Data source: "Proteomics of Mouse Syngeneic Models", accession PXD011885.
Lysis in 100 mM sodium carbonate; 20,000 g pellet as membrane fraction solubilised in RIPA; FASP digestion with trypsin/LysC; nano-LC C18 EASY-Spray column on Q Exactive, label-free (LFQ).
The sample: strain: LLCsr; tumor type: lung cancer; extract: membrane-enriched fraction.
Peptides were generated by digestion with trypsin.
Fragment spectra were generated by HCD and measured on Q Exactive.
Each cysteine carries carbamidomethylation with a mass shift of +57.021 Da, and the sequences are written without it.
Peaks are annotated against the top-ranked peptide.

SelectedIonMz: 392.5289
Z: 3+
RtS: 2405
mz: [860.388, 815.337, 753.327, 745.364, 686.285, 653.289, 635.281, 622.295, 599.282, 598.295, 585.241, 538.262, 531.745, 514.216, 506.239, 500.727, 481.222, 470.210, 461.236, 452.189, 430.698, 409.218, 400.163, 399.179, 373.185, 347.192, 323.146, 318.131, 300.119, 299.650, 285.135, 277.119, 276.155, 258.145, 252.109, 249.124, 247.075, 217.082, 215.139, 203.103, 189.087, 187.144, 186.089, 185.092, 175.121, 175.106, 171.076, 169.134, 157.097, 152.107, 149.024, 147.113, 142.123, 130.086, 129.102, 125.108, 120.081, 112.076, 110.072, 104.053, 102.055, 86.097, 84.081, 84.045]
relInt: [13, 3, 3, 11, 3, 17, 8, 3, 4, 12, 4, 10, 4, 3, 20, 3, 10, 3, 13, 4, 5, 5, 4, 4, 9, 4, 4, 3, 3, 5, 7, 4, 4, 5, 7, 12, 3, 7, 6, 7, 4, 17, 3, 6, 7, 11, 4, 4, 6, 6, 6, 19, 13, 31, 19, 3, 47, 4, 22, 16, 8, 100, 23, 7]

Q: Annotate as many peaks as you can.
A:
y1	147.113
y2	276.155
y3	347.192
y4	461.236
y5	598.295
y5^2	299.650
y6	745.364
y6^2	373.185
y7	860.388
y7^2	430.698
y8^2	481.222
y9^2	531.745
b2	215.139
y1-H2O	129.102
y1-NH3	130.086
y2-H2O	258.145
a2	187.144
int TT-CO	175.106
int TT-H2O	185.092
int NA	186.089
int TD-CO	189.087
int TT	203.103
int TD	217.082
int HN	252.109
int FH	285.135
int TTD-H2O	300.119
int TTD	318.131
int HNA	323.146
int FHN	399.179
int DFH	400.163
int HNAE	452.189
imm. E-H2O	84.045
imm. K-NH3	84.081
imm. L/I	86.097
imm. E	102.055
imm. H	110.072
imm. F	120.081

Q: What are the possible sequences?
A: LTTDFHNAEK 0.99

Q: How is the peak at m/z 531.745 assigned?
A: That peak, m/z 531.745, is y9^2: the last 9 residues (TTDFHNAEK), charge 2+.

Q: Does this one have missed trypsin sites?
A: No missed sites.